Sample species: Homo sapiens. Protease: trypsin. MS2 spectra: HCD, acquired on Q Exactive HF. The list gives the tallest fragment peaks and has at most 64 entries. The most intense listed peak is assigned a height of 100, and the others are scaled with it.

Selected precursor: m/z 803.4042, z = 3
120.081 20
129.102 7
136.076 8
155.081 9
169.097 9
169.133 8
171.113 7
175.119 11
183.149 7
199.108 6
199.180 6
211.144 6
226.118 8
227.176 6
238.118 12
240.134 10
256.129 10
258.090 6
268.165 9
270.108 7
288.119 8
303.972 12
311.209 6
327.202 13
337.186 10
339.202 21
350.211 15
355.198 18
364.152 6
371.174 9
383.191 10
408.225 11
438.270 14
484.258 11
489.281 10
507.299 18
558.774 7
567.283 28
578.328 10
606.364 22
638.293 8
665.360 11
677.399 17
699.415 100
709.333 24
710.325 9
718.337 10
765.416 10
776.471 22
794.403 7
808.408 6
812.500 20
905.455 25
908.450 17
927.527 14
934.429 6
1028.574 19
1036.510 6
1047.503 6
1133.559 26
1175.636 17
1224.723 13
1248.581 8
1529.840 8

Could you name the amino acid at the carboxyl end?
R, arginine.

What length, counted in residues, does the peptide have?
Peptide length = 20 residues.

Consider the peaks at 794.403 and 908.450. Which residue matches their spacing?
They sit 114.047 apart, and that matches asparagine (N) (residue mass 114.043).

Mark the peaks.
175.119,y1
665.360,y5
794.403,y6
908.450,y7
1036.510,y8
1133.559,y9
567.283,y9++
1248.581,y10
288.119,b3
934.429,b8
1047.503,b9
558.774,y9-NH3++
155.081,b2-H2O
270.108,b3-H2O
371.174,int. PC(cam)L
484.258,int. PC(cam)LL
120.081,imm(F)
136.076,imm(Y)

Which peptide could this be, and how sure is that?
ATDYPC(cam)LLILDPQNEFETLR - very high, 99%